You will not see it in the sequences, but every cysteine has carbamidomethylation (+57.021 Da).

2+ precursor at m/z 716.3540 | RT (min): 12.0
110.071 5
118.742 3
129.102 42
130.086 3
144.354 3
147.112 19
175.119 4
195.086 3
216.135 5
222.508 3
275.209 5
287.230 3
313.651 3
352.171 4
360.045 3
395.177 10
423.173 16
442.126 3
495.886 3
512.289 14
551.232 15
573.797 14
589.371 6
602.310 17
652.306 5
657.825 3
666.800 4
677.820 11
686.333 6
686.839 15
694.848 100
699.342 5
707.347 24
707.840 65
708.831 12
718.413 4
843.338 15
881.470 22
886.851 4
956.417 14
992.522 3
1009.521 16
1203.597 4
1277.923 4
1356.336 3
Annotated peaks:
precursor-NH3 2+ 707.84
y1-H2O 129.10
precursor-H2O 2+ 707.35
y7 881.47
y1 147.11
y10 2+ 602.31
y8 1009.52
b4 423.17
b7 843.34
b5 551.23
y9 2+ 573.80
b8 956.42
a4 395.18
y5 589.37
imm(H) 110.07
internal-SK 216.14
y2 275.21
y10 1203.60
y6 718.41
internal-GH 195.09
y11-NH3 2+ 657.83
y8-NH3 992.52
y1-NH3 130.09
Candidate: [Carbamyl]-GQGHQYELNSKK - near certain, 99%
Formula: C60H94N20O21; Calculated monoisotopic mass: 1430.6902 Da; Mass error: +2.2 ppm; Backbone bonds with an ion: 9 of 11

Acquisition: Species: Homo sapiens. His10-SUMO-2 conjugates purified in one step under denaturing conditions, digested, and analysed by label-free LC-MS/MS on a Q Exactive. Protein digestion was performed with trypsin. Fragment ions were generated by HCD.